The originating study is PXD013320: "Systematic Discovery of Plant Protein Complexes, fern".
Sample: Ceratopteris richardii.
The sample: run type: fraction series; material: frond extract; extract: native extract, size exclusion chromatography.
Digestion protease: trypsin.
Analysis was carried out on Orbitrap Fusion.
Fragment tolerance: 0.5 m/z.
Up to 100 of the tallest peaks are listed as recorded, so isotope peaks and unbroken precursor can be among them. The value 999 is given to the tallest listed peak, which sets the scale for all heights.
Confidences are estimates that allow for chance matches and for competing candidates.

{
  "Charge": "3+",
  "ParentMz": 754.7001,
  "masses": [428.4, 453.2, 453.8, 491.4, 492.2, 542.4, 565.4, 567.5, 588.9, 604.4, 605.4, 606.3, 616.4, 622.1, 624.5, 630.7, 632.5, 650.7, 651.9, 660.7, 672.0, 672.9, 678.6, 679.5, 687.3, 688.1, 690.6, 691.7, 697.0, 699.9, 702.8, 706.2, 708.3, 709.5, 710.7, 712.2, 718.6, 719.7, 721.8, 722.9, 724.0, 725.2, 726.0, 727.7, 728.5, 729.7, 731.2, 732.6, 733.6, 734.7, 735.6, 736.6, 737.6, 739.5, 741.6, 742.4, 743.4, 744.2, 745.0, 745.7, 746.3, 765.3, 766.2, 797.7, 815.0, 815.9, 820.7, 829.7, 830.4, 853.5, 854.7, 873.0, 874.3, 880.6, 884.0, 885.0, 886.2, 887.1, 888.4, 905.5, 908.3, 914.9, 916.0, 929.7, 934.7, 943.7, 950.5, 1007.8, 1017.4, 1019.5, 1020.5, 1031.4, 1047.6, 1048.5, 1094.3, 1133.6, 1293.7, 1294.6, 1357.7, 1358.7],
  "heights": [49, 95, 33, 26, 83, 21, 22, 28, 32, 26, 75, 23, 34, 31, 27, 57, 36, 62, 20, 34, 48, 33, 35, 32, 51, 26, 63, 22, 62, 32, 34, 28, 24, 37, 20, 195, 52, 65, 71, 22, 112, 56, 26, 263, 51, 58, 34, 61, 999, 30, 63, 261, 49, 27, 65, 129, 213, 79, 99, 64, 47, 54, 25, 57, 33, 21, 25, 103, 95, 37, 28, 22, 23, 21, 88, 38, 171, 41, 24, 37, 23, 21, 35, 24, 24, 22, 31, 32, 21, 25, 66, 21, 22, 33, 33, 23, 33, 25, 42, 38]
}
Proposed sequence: MTNQLHM[+31.9898]QLIDYHIGM[+15.9949]LR [0.30]; or M[+31.9898]TNQLHMQLIDYHIGM[+15.9949]LR [0.10]
Positional isomers that this scan does not fully resolve.
Measured neutral mass: 2261.078 Da
Fragment annotation, taking the likeliest candidate: 453.2 -> y7++ or y11-H2O+++, 492.2 -> y4, 605.4 -> y5, 606.3 -> y5 iso1, 742.4 -> y6, 829.7 -> b13++ or y13-NH3++, 886.2 -> b14++, 1020.5 -> y8, 1133.6 -> y9, 1357.7 -> b11, 1358.7 -> b11 iso1